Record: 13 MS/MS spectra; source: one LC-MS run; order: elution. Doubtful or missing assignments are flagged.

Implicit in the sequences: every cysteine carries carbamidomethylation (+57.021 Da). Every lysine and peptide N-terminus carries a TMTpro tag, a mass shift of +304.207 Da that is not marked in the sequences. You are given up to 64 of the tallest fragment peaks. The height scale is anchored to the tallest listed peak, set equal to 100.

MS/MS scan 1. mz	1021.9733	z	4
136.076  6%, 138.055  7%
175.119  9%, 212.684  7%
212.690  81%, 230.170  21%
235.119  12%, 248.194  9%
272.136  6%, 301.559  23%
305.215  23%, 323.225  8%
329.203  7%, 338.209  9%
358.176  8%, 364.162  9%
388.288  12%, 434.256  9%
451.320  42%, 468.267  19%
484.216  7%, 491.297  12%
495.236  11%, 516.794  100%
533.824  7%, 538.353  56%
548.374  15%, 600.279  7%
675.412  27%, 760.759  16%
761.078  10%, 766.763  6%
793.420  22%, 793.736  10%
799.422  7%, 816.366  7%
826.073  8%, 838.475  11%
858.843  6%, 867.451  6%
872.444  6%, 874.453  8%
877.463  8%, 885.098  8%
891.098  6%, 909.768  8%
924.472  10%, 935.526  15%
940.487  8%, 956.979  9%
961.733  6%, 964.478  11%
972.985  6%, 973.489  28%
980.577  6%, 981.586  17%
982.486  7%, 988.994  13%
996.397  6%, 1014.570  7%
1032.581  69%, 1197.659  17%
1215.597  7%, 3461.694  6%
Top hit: EKDTDSTGS[Phospho]PDRDGM[Oxidation]QPS[Phospho]PHEPPYHSK via the M+1 peak
Chance of being right: 0.55
Next best: EKDTDS[Phospho]TGSPDRDGM[Oxidation]QPS[Phospho]PHEPPYHSK via the M+1 peak (confidence 0.15); EKDTDST[Phospho]GSPDRDGM[Oxidation]QPS[Phospho]PHEPPYHSK via the M+1 peak (confidence 0.10)
The peaks do not settle the modification site.
Annotation for the first candidate:
immonium Y: 136.08
internal PH: 235.12
internal DR: 272.14
tag ion: 305.22
y(3)-H2O 2+: 329.20
y(3) 2+: 338.21
internal PPY: 358.18
internal PHE: 364.16
b(1): 434.26
y(1): 451.32
y(5) 2+: 468.27
internal PDRD: 484.22
b(3) 2+: 491.30
internal PPYH: 495.24
y(6) 2+: 516.79
y(2): 538.35
y(3): 675.41
y(4): 838.48
y(5): 935.53
b(12)-H3PO4 2+: 940.49
b(3): 981.59
y(6)-H2O: 1014.57
y(6): 1032.58
b(5): 1197.66

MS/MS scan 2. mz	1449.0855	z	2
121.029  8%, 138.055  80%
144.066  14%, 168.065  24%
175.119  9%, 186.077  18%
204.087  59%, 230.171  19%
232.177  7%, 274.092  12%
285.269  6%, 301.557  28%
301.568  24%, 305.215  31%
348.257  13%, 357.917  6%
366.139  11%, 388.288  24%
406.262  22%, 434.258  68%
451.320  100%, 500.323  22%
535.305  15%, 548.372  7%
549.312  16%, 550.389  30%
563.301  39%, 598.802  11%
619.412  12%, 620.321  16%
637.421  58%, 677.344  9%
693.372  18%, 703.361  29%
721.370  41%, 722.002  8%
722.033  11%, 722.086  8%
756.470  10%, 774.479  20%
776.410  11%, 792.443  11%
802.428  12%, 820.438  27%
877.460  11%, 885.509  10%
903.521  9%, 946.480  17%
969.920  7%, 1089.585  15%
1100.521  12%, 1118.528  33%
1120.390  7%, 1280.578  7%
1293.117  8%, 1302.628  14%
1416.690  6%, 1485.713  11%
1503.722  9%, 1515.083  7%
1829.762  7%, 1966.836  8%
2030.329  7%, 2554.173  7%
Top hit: EEGTVGS[Phospho]GDS[Phospho]S[Phospho]EEGEEHSVK
Chance of being right: 0.95
Next best: -
Residues whose order the peaks leave open: S7-E13, G14-E15
Annotation:
tag ion: 305.22
a(1): 406.26
b(1): 434.26
y(1): 451.32
a(2): 535.31
y(2): 550.39
b(2): 563.30
y(3)-H2O: 619.41
b(3): 620.32
y(3): 637.42
a(4): 693.37
b(4)-H2O: 703.36
b(4): 721.37
y(4)-H2O: 756.47
y(4): 774.48
a(5): 792.44
b(5)-H2O: 802.43
b(5): 820.44
b(6): 877.46
y(5)-H2O: 885.51
y(5): 903.52
b(7)-H3PO4: 946.48
y(7): 1089.59
b(9)-H3PO4: 1118.53
y(10)-H3PO4: 1416.69

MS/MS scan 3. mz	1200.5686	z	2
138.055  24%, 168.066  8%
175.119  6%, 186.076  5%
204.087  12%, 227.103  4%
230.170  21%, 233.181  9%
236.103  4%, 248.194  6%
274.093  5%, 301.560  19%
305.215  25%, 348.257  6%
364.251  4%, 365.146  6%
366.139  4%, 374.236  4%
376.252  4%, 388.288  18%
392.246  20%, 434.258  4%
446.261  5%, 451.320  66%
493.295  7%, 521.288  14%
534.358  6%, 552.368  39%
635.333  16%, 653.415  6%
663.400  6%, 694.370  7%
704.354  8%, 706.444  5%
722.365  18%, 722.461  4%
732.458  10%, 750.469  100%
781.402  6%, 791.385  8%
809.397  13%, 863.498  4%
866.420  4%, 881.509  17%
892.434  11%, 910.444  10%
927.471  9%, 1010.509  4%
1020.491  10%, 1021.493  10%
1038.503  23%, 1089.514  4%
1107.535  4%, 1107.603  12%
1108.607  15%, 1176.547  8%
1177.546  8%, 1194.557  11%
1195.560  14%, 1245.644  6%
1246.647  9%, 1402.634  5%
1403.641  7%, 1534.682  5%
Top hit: SENSSTQSS[Phospho]PEMPTTK via the M+1 peak
Chance of being right: 0.85
Next best: SENSSTQS[Phospho]SPEMPTTK via the M+1 peak (confidence 0.10)
The peaks do not settle the modification site.
Residues whose order the peaks leave open: S8-S9, P10-E11
Annotation for the first candidate:
internal PE: 227.10
tag ion: 305.22
a(1): 364.25
b(1): 392.25
y(1): 451.32
a(2): 493.30
b(2): 521.29
y(2)-H2O: 534.36
y(2): 552.37
b(3): 635.33
y(3): 653.42
a(4): 694.37
b(4)-H2O: 704.35
b(4): 722.37
y(4)-H2O: 732.46
y(4): 750.47
a(5): 781.40
b(5)-H2O: 791.39
b(5): 809.40
y(5)-H2O: 863.50
y(5): 881.51
b(6)-H2O: 892.43
b(6): 910.44
a(7): 1010.51
b(7)-H2O: 1020.49
b(7)-H2O iso1: 1021.49
b(7): 1038.50
b(8)-H2O: 1107.54
y(7): 1107.60
y(7) iso1: 1108.61
b(9)-H3PO4: 1194.56
b(9)-H3PO4 iso1: 1195.56

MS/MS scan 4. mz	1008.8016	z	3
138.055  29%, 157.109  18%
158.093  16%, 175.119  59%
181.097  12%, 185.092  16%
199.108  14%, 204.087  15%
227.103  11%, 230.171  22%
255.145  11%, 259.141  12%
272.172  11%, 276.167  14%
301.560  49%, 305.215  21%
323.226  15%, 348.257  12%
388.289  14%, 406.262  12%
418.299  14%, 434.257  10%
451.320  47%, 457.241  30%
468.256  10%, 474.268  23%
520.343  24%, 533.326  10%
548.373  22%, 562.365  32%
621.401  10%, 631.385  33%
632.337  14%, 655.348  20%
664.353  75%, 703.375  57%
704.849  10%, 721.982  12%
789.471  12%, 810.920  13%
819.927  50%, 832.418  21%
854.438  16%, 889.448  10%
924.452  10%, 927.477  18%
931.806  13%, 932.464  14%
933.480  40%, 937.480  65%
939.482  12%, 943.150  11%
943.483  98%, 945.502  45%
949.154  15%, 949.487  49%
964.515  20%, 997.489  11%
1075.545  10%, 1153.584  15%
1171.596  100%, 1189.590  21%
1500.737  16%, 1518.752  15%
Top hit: TRSWESS[Phospho]S[Phospho]PVDRPELEAASPTTR via the M+1 peak
Chance of being right: 0.55
Next best: TRSWES[Phospho]SS[Phospho]PVDRPELEAASPTTR via the M+1 peak (confidence 0.35); TRS[Phospho]WESSS[Phospho]PVDRPELEAASPTTR via the M+1 peak (confidence 0.10)
The peaks do not settle the modification site.
Annotation for the first candidate:
y(1)-H2O: 157.11
y(1)-NH3: 158.09
y(1): 175.12
internal PT-H2O: 181.10
internal SP: 185.09
internal PT: 199.11
internal PE: 227.10
y(2)-NH3: 259.14
y(2): 276.17
tag ion: 305.22
b(1): 406.26
y(4)-NH3: 457.24
internal PVDR: 468.26
y(4): 474.27
b(2): 562.37
a(3): 621.40
b(3)-H2O: 631.39
y(6): 632.34
y(12)-H2O 2+: 655.35
y(12) 2+: 664.35
y(7): 703.38
y(15)-H2O 2+: 810.92
y(15) 2+: 819.93
y(8): 832.42
y(16)-H3PO4 2+: 854.44
y(9): 945.50
b(5): 964.52
y(11)-H2O: 1153.58
y(11): 1171.60

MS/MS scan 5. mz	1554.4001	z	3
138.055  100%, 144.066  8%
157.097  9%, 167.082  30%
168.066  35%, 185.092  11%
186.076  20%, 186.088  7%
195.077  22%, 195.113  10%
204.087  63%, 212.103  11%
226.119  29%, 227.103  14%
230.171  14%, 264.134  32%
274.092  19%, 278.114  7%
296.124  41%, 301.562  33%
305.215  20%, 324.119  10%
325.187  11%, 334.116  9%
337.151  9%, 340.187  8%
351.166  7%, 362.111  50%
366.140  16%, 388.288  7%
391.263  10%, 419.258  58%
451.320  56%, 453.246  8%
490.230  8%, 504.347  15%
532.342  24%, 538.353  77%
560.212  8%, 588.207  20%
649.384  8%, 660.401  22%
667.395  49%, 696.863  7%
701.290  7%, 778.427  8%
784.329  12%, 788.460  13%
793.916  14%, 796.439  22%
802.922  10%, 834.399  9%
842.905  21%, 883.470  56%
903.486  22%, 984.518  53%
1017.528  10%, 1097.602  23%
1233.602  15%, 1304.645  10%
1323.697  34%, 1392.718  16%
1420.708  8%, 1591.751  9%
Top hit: NIQQDNSEAGTQPQVQTDGQQTSQSPPS[Phospho]PELTSEESK via the M+2 peak
Chance of being right: 0.98
Next best: -
Residues whose order the peaks leave open: S7-E8, G10-S25, P26-S28, P29-E30
Annotation:
internal SP-CO: 157.10
internal SP-H2O: 167.08
internal SP: 185.09
internal GQ: 186.09
internal PP: 195.11
internal QP: 226.12
internal PE: 227.10
tag ion: 305.22
internal PQV: 325.19
internal PEL: 340.19
internal PPS[Phospho]: 362.11
a(1): 391.26
b(1): 419.26
y(1): 451.32
internal QPQV: 453.25
a(2): 504.35
b(2): 532.34
y(2): 538.35
internal PPS[Phospho]PE: 588.21
y(3)-H2O: 649.38
b(3): 660.40
y(3): 667.40
y(10)-H3PO4 2+: 696.86
internal PPS[Phospho]PEL: 701.29
y(4)-H2O: 778.43
b(4): 788.46
y(12)-H3PO4 2+: 793.92
y(4): 796.44
y(12)-NH3 2+: 834.40
y(12) 2+: 842.91
y(5): 883.47
b(5): 903.49
y(6): 984.52
b(6): 1017.53
y(7): 1097.60
b(8): 1233.60
b(9): 1304.65
y(9): 1323.70
y(10)-H3PO4: 1392.72

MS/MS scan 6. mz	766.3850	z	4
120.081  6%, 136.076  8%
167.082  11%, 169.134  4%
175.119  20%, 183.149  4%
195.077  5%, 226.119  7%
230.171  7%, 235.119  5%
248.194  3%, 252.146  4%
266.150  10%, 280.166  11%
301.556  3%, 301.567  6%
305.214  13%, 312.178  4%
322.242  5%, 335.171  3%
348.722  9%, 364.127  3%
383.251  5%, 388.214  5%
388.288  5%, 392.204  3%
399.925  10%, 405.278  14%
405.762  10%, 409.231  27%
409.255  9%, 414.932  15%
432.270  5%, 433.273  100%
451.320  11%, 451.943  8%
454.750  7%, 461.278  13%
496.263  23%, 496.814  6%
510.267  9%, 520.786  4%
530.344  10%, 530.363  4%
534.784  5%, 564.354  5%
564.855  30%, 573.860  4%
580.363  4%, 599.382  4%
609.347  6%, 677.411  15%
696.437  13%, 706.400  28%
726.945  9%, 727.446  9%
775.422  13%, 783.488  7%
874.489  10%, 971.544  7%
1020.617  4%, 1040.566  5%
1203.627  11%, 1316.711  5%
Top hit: QPPKS[Phospho]PQVLYS[Phospho]PVS[Phospho]PLSPHR
Chance of being right: 0.60
Next best: QPPKS[Phospho]PQVLY[Phospho]SPVS[Phospho]PLSPHR (confidence 0.35)
The peaks do not settle the modification site.
Annotation for the first candidate:
immonium Y: 136.08
y(1): 175.12
internal PQ: 226.12
internal PH: 235.12
tag ion: 305.21
y(2): 312.18
internal S[Phospho]PV: 364.13
y(7)-H3PO4 2+: 388.21
y(3)-NH3: 392.20
a(1): 405.28
y(3): 409.23
b(1): 433.27
y(4): 496.26
b(4) 2+: 530.34
internal PK: 530.36
b(5)-H3PO4 2+: 564.86
a(3): 599.38
y(5): 609.35
b(7)-H3PO4 2+: 677.41
y(6): 706.40
b(8)-H3PO4 2+: 726.95
b(8)-H3PO4 2+ iso1: 727.45
y(7)-H3PO4: 775.42
b(9)-H3PO4 2+: 783.49
y(8)-H3PO4: 874.49
y(9)-H3PO4: 971.54

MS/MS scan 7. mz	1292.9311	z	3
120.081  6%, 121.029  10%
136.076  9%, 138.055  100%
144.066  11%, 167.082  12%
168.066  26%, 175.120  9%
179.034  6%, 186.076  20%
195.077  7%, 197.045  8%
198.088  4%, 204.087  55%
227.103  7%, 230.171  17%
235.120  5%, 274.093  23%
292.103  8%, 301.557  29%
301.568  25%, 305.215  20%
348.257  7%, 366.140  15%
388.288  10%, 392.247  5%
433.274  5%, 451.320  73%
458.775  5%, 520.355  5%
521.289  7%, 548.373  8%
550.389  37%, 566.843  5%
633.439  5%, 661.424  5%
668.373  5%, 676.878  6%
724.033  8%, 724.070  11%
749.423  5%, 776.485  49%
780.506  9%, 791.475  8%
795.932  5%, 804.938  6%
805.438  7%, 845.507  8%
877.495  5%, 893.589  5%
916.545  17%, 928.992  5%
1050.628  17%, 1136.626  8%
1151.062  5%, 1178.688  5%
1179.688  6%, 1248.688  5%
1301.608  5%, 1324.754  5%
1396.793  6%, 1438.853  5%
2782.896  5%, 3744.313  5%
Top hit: RSLFLEQSSAGQYTNS[Phospho]DEEDGYAS[Phospho]PEVK via the M+1 peak
Chance of being right: 0.35
Next best: RSLFLEQSSAGQY[Phospho]TNSDEEDGYAS[Phospho]PEVK via the M+1 peak (confidence 0.35); RSLFLEQSSAGQYT[Phospho]NSDEEDGYAS[Phospho]PEVK via the M+1 peak (confidence 0.20)
The peaks do not settle the modification site.
Annotation for the first candidate:
immonium F: 120.08
immonium Y: 136.08
tag ion: 305.22
y(1): 451.32
y(6)-H3PO4 2+: 458.78
a(2): 520.36
y(2): 550.39
a(3): 633.44
y(3)-H2O: 661.42
b(9) 2+: 676.88
y(4): 776.49
b(4)-NH3: 791.48
b(12)-H2O 2+: 795.93
b(12) 2+: 804.94
b(12) 2+ iso1: 805.44
y(5)-H3PO4: 845.51
y(6)-H3PO4: 916.55
b(6): 1050.63
y(8)-H3PO4: 1136.63
b(7): 1178.69
b(7) iso1: 1179.69
b(8)-NH3: 1248.69

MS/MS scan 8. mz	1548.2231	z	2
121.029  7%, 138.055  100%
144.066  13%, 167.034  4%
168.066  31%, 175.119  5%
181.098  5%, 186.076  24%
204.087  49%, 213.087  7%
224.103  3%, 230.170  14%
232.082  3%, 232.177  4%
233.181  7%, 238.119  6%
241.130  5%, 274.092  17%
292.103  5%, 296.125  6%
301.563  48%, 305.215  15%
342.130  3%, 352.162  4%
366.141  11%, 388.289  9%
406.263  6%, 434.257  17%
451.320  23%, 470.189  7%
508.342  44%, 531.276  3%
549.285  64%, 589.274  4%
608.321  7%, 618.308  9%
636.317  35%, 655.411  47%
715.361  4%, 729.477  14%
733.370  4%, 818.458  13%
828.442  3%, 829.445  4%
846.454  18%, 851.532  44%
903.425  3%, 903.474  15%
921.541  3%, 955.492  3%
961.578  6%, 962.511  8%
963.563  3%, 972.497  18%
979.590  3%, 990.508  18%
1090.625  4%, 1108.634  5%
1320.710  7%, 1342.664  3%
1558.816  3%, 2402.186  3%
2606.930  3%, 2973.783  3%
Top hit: EDSPLGSPGS[Phospho]QPGT[Phospho]PDEQPVFGK via the M+1 peak
Chance of being right: 0.85
Next best: EDSPLGS[Phospho]PGSQPGT[Phospho]PDEQPVFGK via the M+1 peak (confidence 0.10)
The peaks do not settle the modification site.
Residues whose order the peaks leave open: P8-T14, P15-D16, P19-V20
Annotation for the first candidate:
internal PD: 213.09
tag ion: 305.22
internal PDE: 342.13
a(1): 406.26
b(1): 434.26
y(1): 451.32
internal PDEQ: 470.19
y(2): 508.34
b(2)-H2O: 531.28
b(2): 549.29
a(3): 608.32
b(3)-H2O: 618.31
b(3): 636.32
y(3): 655.41
b(4)-H2O: 715.36
b(4): 733.37
a(5): 818.46
b(5)-H2O: 828.44
b(5)-H2O iso1: 829.45
b(5): 846.45
y(5): 851.53
b(6): 903.47
a(7): 962.51
b(7)-H2O: 972.50
y(6): 979.59
b(7): 990.51
y(7)-H2O: 1090.63
y(7): 1108.63
y(9): 1320.71

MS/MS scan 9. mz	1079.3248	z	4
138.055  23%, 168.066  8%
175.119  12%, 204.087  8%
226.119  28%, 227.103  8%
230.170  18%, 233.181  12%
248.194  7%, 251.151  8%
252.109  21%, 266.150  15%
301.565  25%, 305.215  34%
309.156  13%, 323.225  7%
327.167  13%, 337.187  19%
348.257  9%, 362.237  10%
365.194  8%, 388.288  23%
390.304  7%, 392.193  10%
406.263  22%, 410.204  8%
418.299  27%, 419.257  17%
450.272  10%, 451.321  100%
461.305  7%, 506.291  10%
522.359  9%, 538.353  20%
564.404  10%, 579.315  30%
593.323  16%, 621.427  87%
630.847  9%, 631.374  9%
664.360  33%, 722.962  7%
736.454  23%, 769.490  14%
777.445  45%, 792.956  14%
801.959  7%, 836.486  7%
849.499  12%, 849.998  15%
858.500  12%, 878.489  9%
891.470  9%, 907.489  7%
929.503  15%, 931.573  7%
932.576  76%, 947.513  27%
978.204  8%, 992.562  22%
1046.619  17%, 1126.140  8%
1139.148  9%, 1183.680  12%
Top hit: NSSAITS[Phospho]PKGS[Phospho]LPPAALEPQTTVIHNPVDGIK via the M+2 peak
Chance of being right: 0.55
Next best: NSSAITS[Phospho]PKGS[Phospho]LPPAALEPQ[Deamidated]TTVIHNPVDGIK via the M+1 peak (confidence 0.25); NSSAITS[Phospho]PKGSLPPAALEPQT[Phospho]TVIHNPVDGIK via the M+2 peak (confidence 0.05); NSSAITS[Phospho]PKGSLPPAALEPQTT[Phospho]VIHNPVDGIK via the M+2 peak (confidence 0.05)
Annotation for the first candidate:
internal PQ: 226.12
internal EP: 227.10
internal IH: 251.15
internal HN: 252.11
internal PPA: 266.15
tag ion: 305.22
internal PQT-H2O: 309.16
internal PQT: 327.17
internal PPAA: 337.19
internal IHN: 365.19
b(1): 419.26
internal PPAAL: 450.27
y(1): 451.32
b(2): 506.29
y(2): 564.40
internal PPAALE: 579.32
b(3): 593.32
y(3): 621.43
b(4): 664.36
y(4): 736.45
b(5): 777.45
b(6): 878.49
b(12)-H3PO4 2+: 907.49
y(6): 932.58
b(7)-H3PO4: 947.51
y(7): 1046.62
y(8): 1183.68

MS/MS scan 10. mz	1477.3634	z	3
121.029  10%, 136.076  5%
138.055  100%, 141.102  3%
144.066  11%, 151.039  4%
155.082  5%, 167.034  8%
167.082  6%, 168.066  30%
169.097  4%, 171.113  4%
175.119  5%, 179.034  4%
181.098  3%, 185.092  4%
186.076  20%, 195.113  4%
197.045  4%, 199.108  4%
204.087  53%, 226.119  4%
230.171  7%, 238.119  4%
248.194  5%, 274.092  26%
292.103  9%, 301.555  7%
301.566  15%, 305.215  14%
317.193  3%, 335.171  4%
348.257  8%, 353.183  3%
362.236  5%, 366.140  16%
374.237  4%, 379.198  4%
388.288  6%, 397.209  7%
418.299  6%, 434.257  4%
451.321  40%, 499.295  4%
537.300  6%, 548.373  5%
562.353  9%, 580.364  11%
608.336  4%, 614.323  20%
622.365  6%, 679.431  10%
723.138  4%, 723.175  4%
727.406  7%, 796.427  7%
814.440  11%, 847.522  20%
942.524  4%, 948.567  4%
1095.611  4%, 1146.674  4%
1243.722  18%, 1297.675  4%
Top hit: GHDLSPLASDILTNTS[Phospho]GS[Phospho]M[Oxidation]DEGDDYLPPTTPAVEK via the M+2 peak
Chance of being right: 0.10
Next best: GHDLSPLASDILTNTS[Phospho]GSM[Oxidation]DEGDDY[Phospho]LPPTTPAVEK via the M+2 peak (confidence 0.10); GHDLSPLASDILTNTSGS[Phospho]M[Oxidation]DEGDDY[Phospho]LPPTTPAVEK via the M+2 peak (confidence 0.10); GHDLSPLASDILT[Phospho]NTS[Phospho]GSM[Oxidation]DEGDDYLPPTTPAVEK via the M+2 peak (confidence 0.10)
The peaks do not settle the modification site.
Annotation for the first candidate:
immonium Y: 136.08
tag ion: 305.22
b(1): 362.24
internal PPTT: 397.21
y(1): 451.32
b(2): 499.30
y(2)-H2O: 562.35
y(2): 580.36
b(3): 614.32
y(9) 2+: 622.37
y(3): 679.43
b(4): 727.41
b(5)-H2O: 796.43
b(5): 814.44
y(5): 847.52
y(6): 948.57
b(8): 1095.61
y(8): 1146.67
y(9): 1243.72
b(10): 1297.68

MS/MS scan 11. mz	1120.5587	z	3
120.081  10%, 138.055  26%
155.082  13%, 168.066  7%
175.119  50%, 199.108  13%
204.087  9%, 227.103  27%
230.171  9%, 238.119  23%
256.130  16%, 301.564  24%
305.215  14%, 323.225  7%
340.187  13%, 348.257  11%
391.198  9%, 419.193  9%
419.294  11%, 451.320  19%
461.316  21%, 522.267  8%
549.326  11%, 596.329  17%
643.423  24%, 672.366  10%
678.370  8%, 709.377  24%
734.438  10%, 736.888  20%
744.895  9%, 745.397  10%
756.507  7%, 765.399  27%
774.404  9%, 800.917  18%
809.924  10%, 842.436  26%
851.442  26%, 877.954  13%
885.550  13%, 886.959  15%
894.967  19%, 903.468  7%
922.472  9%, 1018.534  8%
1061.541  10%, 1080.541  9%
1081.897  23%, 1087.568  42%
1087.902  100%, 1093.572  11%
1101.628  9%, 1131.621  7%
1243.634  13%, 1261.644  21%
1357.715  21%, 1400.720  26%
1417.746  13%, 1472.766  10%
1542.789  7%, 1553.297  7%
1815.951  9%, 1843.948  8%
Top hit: RLS[Phospho]LESEGANEGATAAPELSALEEAFRR via the M+1 peak
Chance of being right: 0.95
Next best: -
Residues whose order the peaks leave open: L2-E7, G8-E11, G12-A15, P17-E18, L19-E23, A25-R27
Annotation:
immonium F: 120.08
y(1): 175.12
internal PE-CO: 199.11
internal PE: 227.10
tag ion: 305.22
internal PEL: 340.19
b(1): 461.32
y(4): 549.33
y(10) 2+: 596.33
b(3)-H3PO4: 643.42
b(10)-H3PO4 2+: 672.37
y(5): 678.37
y(12) 2+: 709.38
b(11)-H3PO4 2+: 736.89
y(13) 2+: 744.90
y(13) 2+ iso1: 745.40
b(4)-H3PO4: 756.51
b(12)-H3PO4 2+: 765.40
b(13)-H3PO4 2+: 800.92
b(14)-H3PO4 2+: 851.44
b(5)-H3PO4: 885.55
b(15)-H3PO4 2+: 886.96
y(17) 2+: 894.97
y(7)-NH3: 903.47
b(16)-H3PO4 2+: 922.47
y(9)-NH3: 1061.54
y(21) 2+: 1080.54
precursor-H3PO4 3+: 1087.57
precursor-H3PO4 3+ iso1: 1087.90
b(7)-H3PO4: 1101.63
y(12)-NH3: 1400.72
y(12): 1417.75
b(11)-H3PO4: 1472.77
y(14)-NH3: 1542.79
b(16)-H3PO4: 1843.95

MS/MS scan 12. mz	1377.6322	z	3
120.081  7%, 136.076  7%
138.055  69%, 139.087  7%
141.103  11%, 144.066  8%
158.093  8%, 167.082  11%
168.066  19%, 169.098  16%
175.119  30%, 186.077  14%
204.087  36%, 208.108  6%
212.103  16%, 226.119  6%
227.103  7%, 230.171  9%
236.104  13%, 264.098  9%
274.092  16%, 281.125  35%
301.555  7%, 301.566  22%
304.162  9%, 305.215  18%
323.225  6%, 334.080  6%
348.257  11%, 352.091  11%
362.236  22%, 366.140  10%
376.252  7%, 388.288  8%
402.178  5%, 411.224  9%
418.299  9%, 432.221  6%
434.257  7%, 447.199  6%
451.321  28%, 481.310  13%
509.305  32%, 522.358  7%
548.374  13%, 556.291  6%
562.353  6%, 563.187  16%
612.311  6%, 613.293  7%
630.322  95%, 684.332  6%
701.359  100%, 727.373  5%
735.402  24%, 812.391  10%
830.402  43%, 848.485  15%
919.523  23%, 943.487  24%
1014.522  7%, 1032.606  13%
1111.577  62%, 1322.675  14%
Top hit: GFPELALGT[Phospho]QDAGSEGAADDVAPSS[Phospho]PNPALEAPTQER via the M+1 peak
Chance of being right: 0.40
Next best: GFPELALGTQDAGSEGAADDVAPS[Phospho]S[Phospho]PNPALEAPTQER via the M+1 peak (confidence 0.15); GFPELALGTQDAGS[Phospho]EGAADDVAPSS[Phospho]PNPALEAPTQER via the M+1 peak (confidence 0.15); GFPELALGT[Phospho]QDAGSEGAADDVAPS[Phospho]SPNPALEAPTQER via the M+1 peak (confidence 0.10)
The peaks do not settle the modification site.
Annotation for the first candidate:
immonium F: 120.08
internal AP-CO: 141.10
y(1)-NH3: 158.09
internal AP: 169.10
y(1): 175.12
internal PN: 212.10
internal PE: 227.10
y(2): 304.16
tag ion: 305.22
internal PSS[Phospho]-H2O: 334.08
internal PSS[Phospho]: 352.09
b(1): 362.24
internal PELA: 411.22
y(3): 432.22
a(2): 481.31
b(2): 509.31
y(10) 2+: 556.29
internal PSS[Phospho]PN: 563.19
y(5)-H2O: 612.31
y(5)-NH3: 613.29
y(5): 630.32
y(6)-NH3: 684.33
y(6): 701.36
b(4): 735.40
y(7)-H2O: 812.39
y(7): 830.40
b(5): 848.49
b(6): 919.52
y(8): 943.49
y(9): 1014.52
b(7): 1032.61
y(10): 1111.58
y(12): 1322.68

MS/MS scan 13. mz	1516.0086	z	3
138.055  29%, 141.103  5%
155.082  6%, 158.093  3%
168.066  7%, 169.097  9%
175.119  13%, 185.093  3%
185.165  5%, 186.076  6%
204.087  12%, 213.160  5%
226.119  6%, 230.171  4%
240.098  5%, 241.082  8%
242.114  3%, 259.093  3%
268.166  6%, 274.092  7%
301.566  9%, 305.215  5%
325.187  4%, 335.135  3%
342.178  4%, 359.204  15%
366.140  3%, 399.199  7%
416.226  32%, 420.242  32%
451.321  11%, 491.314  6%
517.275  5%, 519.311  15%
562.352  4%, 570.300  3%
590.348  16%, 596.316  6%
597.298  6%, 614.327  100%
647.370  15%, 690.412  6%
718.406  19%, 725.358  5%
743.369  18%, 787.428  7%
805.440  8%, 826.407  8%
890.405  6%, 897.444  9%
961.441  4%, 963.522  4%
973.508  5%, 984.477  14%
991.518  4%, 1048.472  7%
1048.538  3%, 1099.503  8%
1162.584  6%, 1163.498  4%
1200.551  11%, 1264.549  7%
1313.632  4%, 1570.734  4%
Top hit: DVAGASWGNVS[Phospho]GEEEEEEDGPAVLVEQLTDSAM[Oxidation]EPTGPSR via the M+1 peak
Chance of being right: 0.90
Next best: DVAGASWGNVS[Phospho]GEEEEEEDGPAVLVEQ[Deamidated]LTDSAM[Oxidation]EPTGPSR (confidence 0.05)
The 1 Da shift has two readings: isotope or deamidation.
Residues whose order the peaks leave open: V10-L28, P38-S39
Annotation for the first candidate:
internal PA-CO: 141.10
internal GP: 155.08
y(1)-NH3: 158.09
internal PA: 169.10
y(1): 175.12
internal PS: 185.09
internal VL-CO: 185.17
internal VL: 213.16
internal GPA: 226.12
internal EE-H2O: 241.08
internal GPS: 242.11
internal EE: 259.09
internal PAV: 268.17
tag ion: 305.22
internal GPAV: 325.19
y(3)-NH3: 342.18
y(3): 359.20
y(4)-NH3: 399.20
y(4): 416.23
b(1): 420.24
a(2): 491.31
y(5): 517.28
b(2): 519.31
a(3): 562.35
b(3): 590.35
y(6)-H2O: 596.32
y(6)-NH3: 597.30
y(6): 614.33
b(4): 647.37
a(5): 690.41
b(5): 718.41
y(7)-H2O: 725.36
y(7): 743.37
b(6)-H2O: 787.43
b(6): 805.44
y(8)-CH4SO: 826.41
y(8): 890.41
y(9)-CH4SO: 897.44
y(9): 961.44
a(7): 963.52
b(7)-H2O: 973.51
y(10)-CH4SO: 984.48
b(7): 991.52
y(10): 1048.47
b(8): 1048.54
y(11)-CH4SO: 1099.50
b(9): 1162.58
y(11): 1163.50
y(12)-CH4SO: 1200.55
y(12): 1264.55
y(13)-CH4SO: 1313.63
y(15)-CH4SO: 1570.73

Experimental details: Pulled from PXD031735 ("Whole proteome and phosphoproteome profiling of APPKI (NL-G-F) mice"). Organism: Mus musculus. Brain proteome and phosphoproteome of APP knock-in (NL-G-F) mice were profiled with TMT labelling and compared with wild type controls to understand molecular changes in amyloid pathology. Sample conditions: material: brain. The proteins had been digested by trypsin. Tandem mass spectra were obtained on Q Exactive HF by means of HCD fragmentation.